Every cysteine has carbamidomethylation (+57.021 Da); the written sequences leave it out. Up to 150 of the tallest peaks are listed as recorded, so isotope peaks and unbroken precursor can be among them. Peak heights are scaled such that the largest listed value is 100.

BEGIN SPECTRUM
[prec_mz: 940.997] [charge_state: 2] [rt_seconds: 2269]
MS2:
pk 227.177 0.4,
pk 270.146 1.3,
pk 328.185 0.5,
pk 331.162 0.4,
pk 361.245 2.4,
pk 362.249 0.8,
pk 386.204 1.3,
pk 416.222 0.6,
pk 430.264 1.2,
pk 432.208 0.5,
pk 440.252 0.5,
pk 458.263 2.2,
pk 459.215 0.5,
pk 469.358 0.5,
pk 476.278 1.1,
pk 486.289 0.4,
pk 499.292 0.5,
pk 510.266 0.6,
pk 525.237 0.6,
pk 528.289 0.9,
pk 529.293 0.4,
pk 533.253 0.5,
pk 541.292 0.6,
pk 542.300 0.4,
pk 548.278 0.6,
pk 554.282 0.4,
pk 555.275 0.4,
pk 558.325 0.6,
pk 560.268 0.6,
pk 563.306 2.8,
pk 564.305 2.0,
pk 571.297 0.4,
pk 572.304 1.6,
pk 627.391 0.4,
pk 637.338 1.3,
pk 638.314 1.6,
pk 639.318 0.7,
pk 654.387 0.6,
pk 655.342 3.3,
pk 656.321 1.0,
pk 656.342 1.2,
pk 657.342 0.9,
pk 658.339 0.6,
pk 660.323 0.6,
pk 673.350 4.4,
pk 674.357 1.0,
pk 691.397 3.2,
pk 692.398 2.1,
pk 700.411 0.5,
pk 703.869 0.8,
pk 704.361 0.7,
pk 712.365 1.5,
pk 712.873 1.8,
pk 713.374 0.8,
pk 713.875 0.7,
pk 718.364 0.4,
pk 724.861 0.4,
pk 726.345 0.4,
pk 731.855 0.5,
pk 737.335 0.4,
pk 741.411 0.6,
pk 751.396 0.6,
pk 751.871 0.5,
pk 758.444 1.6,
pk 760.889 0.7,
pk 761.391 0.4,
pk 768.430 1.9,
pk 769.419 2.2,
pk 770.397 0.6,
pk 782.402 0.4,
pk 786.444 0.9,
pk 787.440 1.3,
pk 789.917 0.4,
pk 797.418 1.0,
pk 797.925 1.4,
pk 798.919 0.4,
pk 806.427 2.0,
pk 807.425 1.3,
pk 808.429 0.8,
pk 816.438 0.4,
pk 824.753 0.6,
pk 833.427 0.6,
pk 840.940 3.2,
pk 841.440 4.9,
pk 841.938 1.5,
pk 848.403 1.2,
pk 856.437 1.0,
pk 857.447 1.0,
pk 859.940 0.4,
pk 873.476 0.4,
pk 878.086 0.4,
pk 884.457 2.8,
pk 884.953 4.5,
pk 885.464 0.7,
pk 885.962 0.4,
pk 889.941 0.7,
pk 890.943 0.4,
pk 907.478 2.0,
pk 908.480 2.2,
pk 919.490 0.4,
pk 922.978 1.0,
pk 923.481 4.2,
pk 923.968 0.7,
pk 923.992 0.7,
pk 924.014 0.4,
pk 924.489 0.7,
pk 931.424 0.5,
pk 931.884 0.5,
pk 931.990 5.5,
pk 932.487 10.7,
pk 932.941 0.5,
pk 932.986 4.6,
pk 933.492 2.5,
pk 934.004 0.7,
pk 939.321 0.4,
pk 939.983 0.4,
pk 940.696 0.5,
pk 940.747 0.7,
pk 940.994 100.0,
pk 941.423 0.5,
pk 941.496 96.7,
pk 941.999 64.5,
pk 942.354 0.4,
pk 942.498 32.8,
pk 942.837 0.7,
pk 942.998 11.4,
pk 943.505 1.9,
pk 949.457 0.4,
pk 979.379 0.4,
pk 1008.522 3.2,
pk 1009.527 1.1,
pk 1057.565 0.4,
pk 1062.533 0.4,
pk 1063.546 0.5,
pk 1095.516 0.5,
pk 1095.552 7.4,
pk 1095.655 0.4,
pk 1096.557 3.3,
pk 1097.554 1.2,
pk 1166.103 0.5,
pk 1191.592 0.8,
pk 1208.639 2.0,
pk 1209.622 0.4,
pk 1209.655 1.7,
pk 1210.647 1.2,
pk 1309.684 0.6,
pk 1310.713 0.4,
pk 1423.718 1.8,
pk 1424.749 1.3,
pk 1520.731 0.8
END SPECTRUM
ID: LSSGLNTLSTTDKSDLTK (99%)
Mods: none
Molecular formula: C78H137N21O32
Calculated monoisotopic mass: 1879.9739 Da
Backbone bonds with an ion: 14 of 17
Assigned peaks:
- b3-18, 270.15
- DKS internal, 331.16
- y3, 361.25
- y3 iso1, 362.25
- GLNT internal, 386.20
- a5, 430.26
- TDKS internal, 432.21
- b5-18, 440.25
- b5, 458.26
- y4, 476.28
- y10^2, 548.28
- b6-17, 555.28
- y5, 563.31
- y5 iso1, 564.31
- b6, 572.30
- y12^2, 655.34
- b7-17, 656.32
- b7, 673.35
- b7 iso1, 674.36
- y6, 691.40
- y6 iso1, 692.40
- y13-17^2, 703.87
- y13^2, 712.37
- b15-18^2, 751.87
- a8, 758.44
- b15^2, 760.89
- b15^2 iso1, 761.39
- b8-18, 768.43
- b8-17, 769.42
- b8, 786.44
- y15^2, 797.42
- y15^2 iso1, 797.93
- y7, 806.43
- y7 iso1, 807.43
- y7 iso2, 808.43
- y16^2, 840.94
- y16^2 iso1, 841.44
- y16^2 iso2, 841.94
- b9-17, 856.44
- b9-17 iso1, 857.45
- b9, 873.48
- y17^2, 884.46
- y17^2 iso1, 884.95
- y8, 907.48
- y8 iso1, 908.48
- prec-18^2, 931.99
- prec-17^2, 932.49
- prec-17^2 iso1, 932.99
- prec-17^2 iso2, 933.49
- prec^2, 940.99
- prec^2 iso1, 941.50
- prec^2 iso2, 942.00
- prec^2 iso3, 942.50
- y9, 1008.52
- y9 iso1, 1009.53
- b11-18, 1057.57
- y10, 1095.55
- y10 iso1, 1096.56
- y10 iso2, 1097.55
- y11-17, 1191.59
- y11, 1208.64
- y12, 1309.68
- y13, 1423.72
- b15, 1520.73

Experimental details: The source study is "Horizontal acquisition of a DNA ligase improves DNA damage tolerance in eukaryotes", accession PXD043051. Organism of origin: Adineta vaga. Recorded for this sample: material: whole animal soluble protein extract. Digestion was done with trypsin. These spectra were measured on timsTOF Pro.